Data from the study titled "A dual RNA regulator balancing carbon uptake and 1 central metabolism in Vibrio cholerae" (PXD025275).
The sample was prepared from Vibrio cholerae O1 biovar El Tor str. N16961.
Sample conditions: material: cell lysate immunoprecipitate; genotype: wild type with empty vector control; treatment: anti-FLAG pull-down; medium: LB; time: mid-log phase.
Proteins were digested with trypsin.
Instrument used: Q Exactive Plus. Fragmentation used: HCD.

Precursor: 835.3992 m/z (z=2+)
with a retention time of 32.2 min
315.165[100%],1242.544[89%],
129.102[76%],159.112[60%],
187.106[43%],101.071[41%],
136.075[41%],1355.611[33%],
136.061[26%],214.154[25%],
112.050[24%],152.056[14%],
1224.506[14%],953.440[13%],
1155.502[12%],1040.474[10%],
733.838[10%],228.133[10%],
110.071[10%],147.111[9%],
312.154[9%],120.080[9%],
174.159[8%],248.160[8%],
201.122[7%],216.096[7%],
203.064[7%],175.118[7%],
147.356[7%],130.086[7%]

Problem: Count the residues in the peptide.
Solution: Its length is 15 residues.

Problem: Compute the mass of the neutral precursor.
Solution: The expression (m/z − 1.00728) × 2 evaluates to 1668.784 Da.

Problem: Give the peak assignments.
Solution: 147.111 -> y1 | 248.160 -> y2 | 953.440 -> y8 | 1040.474 -> y9 | 1155.502 -> y10 | 1242.544 -> y11 | 1355.611 -> y12 | 187.106 -> b2 | 315.165 -> b3 | 129.102 -> y1-H2O | 130.086 -> y1-NH3 | 1224.506 -> y11-H2O | 733.838 -> y13-NH3 2+ | 159.112 -> a2 | 201.122 -> int(IS) | 203.064 -> int(SD) | 228.133 -> int(VQ) | 101.071 -> imm. Q | 120.080 -> imm. F

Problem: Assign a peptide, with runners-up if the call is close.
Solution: SVQISDSSDFNELTK
How sure: very strong

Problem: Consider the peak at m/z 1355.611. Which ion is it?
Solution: The peak at m/z 1355.611 belongs to y12, i.e. the last 12 residues (ISDSSDFNELTK), charge 1+.

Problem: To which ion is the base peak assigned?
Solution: m/z 315.165, ion b3, the first 3 residues (SVQ), charge 1+.

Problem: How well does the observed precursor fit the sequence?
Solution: Theoretical m/z 835.3994; mass error -0.2 ppm.